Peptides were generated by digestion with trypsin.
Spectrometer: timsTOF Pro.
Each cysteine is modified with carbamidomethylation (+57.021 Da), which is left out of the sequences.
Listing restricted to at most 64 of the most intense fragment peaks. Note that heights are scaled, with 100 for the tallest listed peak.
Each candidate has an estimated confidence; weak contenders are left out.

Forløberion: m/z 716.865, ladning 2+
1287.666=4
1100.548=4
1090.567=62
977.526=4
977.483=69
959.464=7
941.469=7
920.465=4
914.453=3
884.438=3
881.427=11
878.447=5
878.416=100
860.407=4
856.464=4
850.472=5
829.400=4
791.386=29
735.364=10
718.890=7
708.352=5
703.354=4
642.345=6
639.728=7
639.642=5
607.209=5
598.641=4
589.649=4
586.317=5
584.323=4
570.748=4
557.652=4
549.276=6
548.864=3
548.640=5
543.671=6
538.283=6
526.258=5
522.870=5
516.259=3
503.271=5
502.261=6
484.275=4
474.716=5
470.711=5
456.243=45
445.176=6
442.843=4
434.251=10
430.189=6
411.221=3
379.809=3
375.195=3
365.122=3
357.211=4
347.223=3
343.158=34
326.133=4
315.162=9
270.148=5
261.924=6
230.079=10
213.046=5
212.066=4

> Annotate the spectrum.
- y3 +TVK, 347.223
- y4 +S, 434.251
- y5 +D, 549.276
- y8 +GNA, 791.386
- y9 +S, 878.416
- y10 +V, 977.483
- y11 +L, 1090.567
- b2 +DN, 230.079
- b3 +I, 343.158
- b4 +L, 456.243
- b6 +VS, 642.345
- b9 +GNA, 884.438
- y9-H2O, 860.407
- y10-H2O, 959.464
- b2-H2O, 212.066
- b2-NH3, 213.046
- b3-NH3, 326.133
- b5-NH3, 538.283
- a3, 315.162
- precursor-NH3^2, 708.352
- int. LVSG, 357.211

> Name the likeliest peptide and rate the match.
DNILVSGNADSTVK, 99%

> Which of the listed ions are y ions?
y3, y4, y5, y8, y9, y10 and y11.

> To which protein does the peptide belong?
F-box/WD repeat-containing protein 7 (FBXW7, F1MNN4), residues 590 to 603.

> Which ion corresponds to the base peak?
m/z 878.416 is assigned as y9, that is, the last 9 residues (SGNADSTVK), charge 1+.